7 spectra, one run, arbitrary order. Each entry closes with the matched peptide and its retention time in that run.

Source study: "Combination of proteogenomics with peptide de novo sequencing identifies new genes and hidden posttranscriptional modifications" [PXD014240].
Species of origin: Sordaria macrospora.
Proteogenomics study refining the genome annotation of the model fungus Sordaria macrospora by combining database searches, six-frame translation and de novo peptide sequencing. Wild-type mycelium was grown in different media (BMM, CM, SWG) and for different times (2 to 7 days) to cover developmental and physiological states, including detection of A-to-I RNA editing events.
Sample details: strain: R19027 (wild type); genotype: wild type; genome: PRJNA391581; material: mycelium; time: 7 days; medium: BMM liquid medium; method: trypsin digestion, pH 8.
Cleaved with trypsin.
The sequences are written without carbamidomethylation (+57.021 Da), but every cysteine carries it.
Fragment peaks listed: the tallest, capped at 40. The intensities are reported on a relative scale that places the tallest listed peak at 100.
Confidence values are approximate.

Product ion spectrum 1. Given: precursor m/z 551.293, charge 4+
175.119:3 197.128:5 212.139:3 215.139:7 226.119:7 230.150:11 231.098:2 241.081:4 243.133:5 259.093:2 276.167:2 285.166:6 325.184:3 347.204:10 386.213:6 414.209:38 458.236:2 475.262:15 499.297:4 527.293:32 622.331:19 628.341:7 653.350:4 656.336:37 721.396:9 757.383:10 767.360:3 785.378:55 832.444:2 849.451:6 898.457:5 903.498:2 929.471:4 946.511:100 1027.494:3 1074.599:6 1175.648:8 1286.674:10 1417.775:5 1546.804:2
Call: RQELEELETKPQVFQATR 99%
Fragment matches:
175.119: y1
212.139: internal-TK-H2O
215.139: internal-EL-CO
226.119: internal-PQ
230.150: internal-TK
231.098: internal-ET
241.081: internal-EE-H2O
243.133: internal-EL
259.093: internal-EE
276.167: y2
285.166: b2
325.184: internal-PQV
347.204: y3
386.213: a3
414.209: b3
458.236: y4-NH3
475.262: y4
499.297: a4
527.293: b4
622.331: y5
628.341: a5
656.336: b5
721.396: y6
757.383: a6
767.360: b6-H2O
785.378: b6
849.451: y7
898.457: b7
929.471: y8-NH3
946.511: y8
1027.494: b8
1074.599: y9
1175.648: y10
1286.674: y11-H2O
1417.775: y12
1546.804: y13
Recorded at 39.0 min

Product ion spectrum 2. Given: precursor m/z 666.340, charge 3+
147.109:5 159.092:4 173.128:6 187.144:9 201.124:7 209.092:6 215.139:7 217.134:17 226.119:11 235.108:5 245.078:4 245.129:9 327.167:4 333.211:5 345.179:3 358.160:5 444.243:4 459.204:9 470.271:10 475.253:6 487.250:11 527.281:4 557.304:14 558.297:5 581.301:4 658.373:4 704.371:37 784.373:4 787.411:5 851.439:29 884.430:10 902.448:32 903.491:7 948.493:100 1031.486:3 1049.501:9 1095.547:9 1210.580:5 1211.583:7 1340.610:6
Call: DKTVTLEDFPFFSHSVK 99%
Fragment matches:
173.128: internal-TV-CO
187.144: internal-TL-CO
201.124: internal-TV
215.139: internal-TL
217.134: internal-FP-CO
226.119: b2-H2O
235.108: internal-FS
245.078: internal-ED
245.129: internal-FP
327.167: b3-H2O
333.211: y3
345.179: b3
358.160: internal-LED
444.243: b4
459.204: internal-TLED
470.271: y4
527.281: b5-H2O
557.304: y5
658.373: b6
704.371: y6
787.411: b7
851.439: y7
884.430: b8-H2O
902.448: b8
948.493: y8
1031.486: b9-H2O
1049.501: b9
1095.547: y9
1210.580: y10
1211.583: y10 M+1
Recorded at 67.2 min

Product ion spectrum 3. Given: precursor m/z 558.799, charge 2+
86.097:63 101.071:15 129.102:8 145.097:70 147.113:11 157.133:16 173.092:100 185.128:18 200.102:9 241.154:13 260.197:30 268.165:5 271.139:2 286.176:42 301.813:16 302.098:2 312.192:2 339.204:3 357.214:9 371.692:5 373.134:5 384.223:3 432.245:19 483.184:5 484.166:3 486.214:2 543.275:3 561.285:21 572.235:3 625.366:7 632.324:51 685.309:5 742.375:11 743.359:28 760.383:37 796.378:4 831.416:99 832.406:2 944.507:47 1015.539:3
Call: TALAQAEGDLK 99%
Fragment matches:
86.097: imm(L/I)
101.071: imm(Q)
129.102: y1-H2O
145.097: a2
147.113: y1
157.133: internal-AL-CO
173.092: b2
185.128: internal-AL
200.102: internal-AQ
260.197: y2
268.165: b3-H2O
271.139: internal-AQA
286.176: b3
302.098: internal-EGD
339.204: b4-H2O
357.214: b4
371.692: y7-H2O++
373.134: internal-AEGD
384.223: internal-ALAQ
432.245: y4
543.275: y5-H2O
561.285: y5
632.324: y6
742.375: b8
743.359: y7-NH3
760.383: y7
831.416: y8
944.507: y9
1015.539: y10
Recorded at 26.6 min

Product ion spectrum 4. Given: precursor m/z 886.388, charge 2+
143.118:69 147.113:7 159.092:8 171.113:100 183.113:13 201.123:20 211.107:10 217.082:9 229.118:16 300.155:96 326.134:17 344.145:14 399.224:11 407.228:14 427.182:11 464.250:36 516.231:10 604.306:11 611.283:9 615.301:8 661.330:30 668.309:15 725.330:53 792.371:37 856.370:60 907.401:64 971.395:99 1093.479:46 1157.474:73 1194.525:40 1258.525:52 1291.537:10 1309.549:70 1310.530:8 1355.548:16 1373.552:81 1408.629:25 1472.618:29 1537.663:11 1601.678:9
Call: AVEVDTWDMGGM[Oxidation]GPYK 99%
Fragment matches:
143.118: a2
147.113: y1
159.092: imm(W)
171.113: b2
201.123: internal-VE-CO
211.107: internal-VE-H2O
217.082: internal-DT
229.118: internal-VE
300.155: b3
326.134: internal-EVD-H2O
344.145: internal-EVD
399.224: b4
407.228: y3
464.250: y4
604.306: y6-CH4SO
611.283: y5
615.301: b6
661.330: y7-CH4SO
668.309: y6
725.330: y7
792.371: y8-CH4SO
856.370: y8
907.401: y9-CH4SO
971.395: y9
1093.479: y10-CH4SO
1157.474: y10
1194.525: y11-CH4SO
1258.525: y11
1309.549: y12-CH4SO
1355.548: y12-H2O
1373.552: y12
1408.629: y13-CH4SO
1472.618: y13
1537.663: y14-CH4SO
Recorded at 54.3 min

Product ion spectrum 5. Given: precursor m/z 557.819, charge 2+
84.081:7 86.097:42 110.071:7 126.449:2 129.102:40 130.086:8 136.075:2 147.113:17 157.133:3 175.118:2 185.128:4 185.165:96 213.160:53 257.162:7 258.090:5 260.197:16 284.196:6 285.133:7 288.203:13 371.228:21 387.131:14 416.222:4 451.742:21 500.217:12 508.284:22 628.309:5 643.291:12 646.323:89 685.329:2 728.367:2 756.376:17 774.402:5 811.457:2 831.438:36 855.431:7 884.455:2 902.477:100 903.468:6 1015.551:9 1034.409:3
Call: VLAGKPCEIK 99%
Fragment matches:
84.081: imm(K-NH3)
86.097: imm(L/I)
129.102: y1-H2O
130.086: y1-NH3
147.113: y1
157.133: internal-LA-CO
185.128: internal-LA
185.165: a2
213.160: b2
257.162: internal-AGK
258.090: internal-PC
260.197: y2
284.196: b3
371.228: y3-H2O
387.131: internal-PCE
416.222: y7++
451.742: y8++
500.217: internal-PCEI
508.284: y9++
628.309: y5-H2O
646.323: y5
831.438: y7
855.431: b8
902.477: y8
1015.551: y9
Recorded at 9.9 min

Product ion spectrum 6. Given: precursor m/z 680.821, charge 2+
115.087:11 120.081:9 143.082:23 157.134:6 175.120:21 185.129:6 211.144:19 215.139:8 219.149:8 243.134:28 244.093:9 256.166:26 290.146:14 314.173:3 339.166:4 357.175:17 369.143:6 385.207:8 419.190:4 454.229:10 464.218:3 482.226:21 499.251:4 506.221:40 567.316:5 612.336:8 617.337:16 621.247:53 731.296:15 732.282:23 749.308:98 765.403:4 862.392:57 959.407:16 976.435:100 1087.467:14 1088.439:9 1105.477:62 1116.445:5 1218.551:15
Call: AALENLQDSEDR 99%
Fragment matches:
115.087: a2
143.082: b2
157.134: internal-AL-CO
175.120: y1
185.129: internal-AL
215.139: internal-LE-CO
243.134: internal-LE
244.093: internal-EN
256.166: b3
290.146: y2
314.173: internal-ALE
339.166: internal-LEN-H2O
357.175: internal-LEN
385.207: b4
419.190: y3
482.226: b5-NH3
499.251: b5
506.221: y4
612.336: b6
621.247: y5
731.296: y6-H2O
732.282: y6-NH3
749.308: y6
862.392: y7
959.407: y8-NH3
976.435: y8
1087.467: y9-H2O
1105.477: y9
1218.551: y10
Recorded at 24.9 min

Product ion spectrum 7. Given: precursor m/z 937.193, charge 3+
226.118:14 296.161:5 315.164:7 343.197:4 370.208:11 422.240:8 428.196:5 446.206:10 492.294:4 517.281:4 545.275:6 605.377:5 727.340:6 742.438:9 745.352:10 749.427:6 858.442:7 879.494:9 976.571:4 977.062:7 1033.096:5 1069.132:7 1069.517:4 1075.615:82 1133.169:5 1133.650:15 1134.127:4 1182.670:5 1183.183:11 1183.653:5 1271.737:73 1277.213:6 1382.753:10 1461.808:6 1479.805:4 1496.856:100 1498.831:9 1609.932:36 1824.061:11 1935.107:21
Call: SGLGMVEAIQTILPQPVPVHHLGLFR 99%
Fragment matches:
226.118: internal-PQ
315.164: b4
343.197: internal-IQT
422.240: internal-PQPV
428.196: b5-H2O
446.206: b5
492.294: y4
517.281: a6
545.275: b6
605.377: y5
727.340: b8-H2O
742.438: y6
745.352: b8
858.442: b9
879.494: y7
976.571: y17++
1033.096: y18++
1075.615: y9
1182.670: y21++
1271.737: y11
1382.753: y12-NH3
1479.805: y13-NH3
1496.856: y13
1609.932: y14
1824.061: y16
1935.107: y17-NH3
Recorded at 91.2 min